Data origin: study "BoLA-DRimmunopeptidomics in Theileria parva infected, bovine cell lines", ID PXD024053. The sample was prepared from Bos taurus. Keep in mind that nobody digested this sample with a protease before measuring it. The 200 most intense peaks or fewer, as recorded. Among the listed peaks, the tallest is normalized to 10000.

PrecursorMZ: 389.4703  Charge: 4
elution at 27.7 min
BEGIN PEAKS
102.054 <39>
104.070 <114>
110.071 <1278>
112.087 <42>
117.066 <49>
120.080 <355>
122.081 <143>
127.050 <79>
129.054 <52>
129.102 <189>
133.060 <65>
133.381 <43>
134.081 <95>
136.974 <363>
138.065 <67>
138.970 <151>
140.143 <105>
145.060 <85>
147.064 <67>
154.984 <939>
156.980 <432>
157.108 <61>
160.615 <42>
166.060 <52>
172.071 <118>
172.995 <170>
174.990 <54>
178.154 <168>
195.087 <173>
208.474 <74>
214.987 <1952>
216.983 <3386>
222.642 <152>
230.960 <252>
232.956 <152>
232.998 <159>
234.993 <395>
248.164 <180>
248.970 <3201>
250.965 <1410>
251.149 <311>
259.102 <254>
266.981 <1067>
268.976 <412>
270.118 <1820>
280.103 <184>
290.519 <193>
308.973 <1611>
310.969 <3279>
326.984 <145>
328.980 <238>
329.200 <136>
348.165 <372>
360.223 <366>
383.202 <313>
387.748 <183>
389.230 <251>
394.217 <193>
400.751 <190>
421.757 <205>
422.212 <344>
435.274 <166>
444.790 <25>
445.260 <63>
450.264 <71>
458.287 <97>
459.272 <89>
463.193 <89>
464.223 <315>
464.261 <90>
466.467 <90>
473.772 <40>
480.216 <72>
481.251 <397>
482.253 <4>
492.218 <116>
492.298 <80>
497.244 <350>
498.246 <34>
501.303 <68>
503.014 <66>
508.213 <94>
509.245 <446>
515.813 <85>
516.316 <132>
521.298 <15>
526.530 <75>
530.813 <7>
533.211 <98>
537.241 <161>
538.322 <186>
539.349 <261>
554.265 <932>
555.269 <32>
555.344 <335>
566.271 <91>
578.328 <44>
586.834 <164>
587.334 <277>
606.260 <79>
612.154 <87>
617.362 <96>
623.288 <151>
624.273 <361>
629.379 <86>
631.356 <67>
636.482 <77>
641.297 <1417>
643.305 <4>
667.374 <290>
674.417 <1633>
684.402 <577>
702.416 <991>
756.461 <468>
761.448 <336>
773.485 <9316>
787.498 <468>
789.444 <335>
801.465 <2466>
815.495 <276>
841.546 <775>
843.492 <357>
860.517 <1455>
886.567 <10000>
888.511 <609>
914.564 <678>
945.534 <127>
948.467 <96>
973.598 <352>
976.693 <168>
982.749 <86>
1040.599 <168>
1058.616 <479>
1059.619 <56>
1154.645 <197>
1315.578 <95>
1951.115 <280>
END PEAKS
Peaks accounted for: 133.060 [y2]; 270.118 [y3]; 383.202 [y4]; 497.244 [y5]; 554.265 [y6]; 641.297 [y7]; 157.108 [b2^2]; 555.344 [b4]; 702.416 [b5]; 914.564 [b7]; 501.303 [b8^2]; 1058.616 [b9]; 586.834 [b10^2]; 480.216 [y5-NH3]; 537.241 [y6-NH3]; 623.288 [y7-H2O]; 624.273 [y7-NH3]; 538.322 [b4-NH3]; 684.402 [b5-H2O]; 492.298 [b8-H2O^2]; 1040.599 [b9-H2O]; 521.298 [b9-NH3^2]; 1154.645 [b10-H2O]; 674.417 [a5]; 886.567 [a7]; 110.071 [immonium H]; 112.087 [immonium R-NH3]; 120.080 [immonium F]; 498.246 [y5 isotope]; 555.269 [y6 isotope]; 1059.619 [b9 isotope]
Match: RRNKFVLSGNLHGG (prob. 99%)
Elemental formula: C67H111N25O18 | Monoisotopic mass: 1553.8539 Da | Matched intensity: 33% | Cleavages seen: 9 of 13 | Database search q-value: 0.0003 | Taxon: Bos taurus | Neutral mass: 1553.852 Da | Order not fixed by the main ion series: N3-K4, V6-L7